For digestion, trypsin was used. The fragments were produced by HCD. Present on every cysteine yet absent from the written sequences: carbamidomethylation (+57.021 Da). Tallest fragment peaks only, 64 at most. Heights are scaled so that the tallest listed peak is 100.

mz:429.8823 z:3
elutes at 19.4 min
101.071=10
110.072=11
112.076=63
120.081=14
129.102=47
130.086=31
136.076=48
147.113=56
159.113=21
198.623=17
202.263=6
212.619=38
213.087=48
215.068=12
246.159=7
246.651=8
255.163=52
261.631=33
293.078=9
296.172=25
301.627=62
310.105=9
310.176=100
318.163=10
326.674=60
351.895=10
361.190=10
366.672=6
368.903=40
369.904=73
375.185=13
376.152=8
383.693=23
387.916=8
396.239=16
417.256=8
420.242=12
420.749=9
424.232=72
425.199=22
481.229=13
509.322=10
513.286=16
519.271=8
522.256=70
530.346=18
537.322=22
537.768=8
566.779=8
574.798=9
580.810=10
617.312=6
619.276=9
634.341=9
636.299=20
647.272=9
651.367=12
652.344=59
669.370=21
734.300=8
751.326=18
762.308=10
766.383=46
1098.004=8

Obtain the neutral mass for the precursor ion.
1286.625 Da, obtained as 3 × (m/z − 1.00728).

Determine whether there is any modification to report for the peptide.
Yes; acetylation on the N-terminus.

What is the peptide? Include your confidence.
(ac)-PRQIDNPDYK (confident)

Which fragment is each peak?
101.071,immonium Q
112.076,a1
129.102,y1-H2O
130.086,y1-NH3
136.076,immonium Y
147.113,y1
212.619,b3++
213.087,int(PD)
261.631,y4++
296.172,b2
310.176,y2
318.163,b5-NH3++
326.674,b5++
375.185,b6-NH3++
376.152,int(PDY)
383.693,b6++
396.239,a3
424.232,b3
425.199,y3
522.256,y4
619.276,y5-NH3
636.299,y5
652.344,b5
734.300,y6-NH3
751.326,y6
766.383,b6

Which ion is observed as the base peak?
The ion observed at m/z 310.176 is y2. It represents the last 2 residues (YK), charge 1+.

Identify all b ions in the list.
b2, b3, b5 and b6.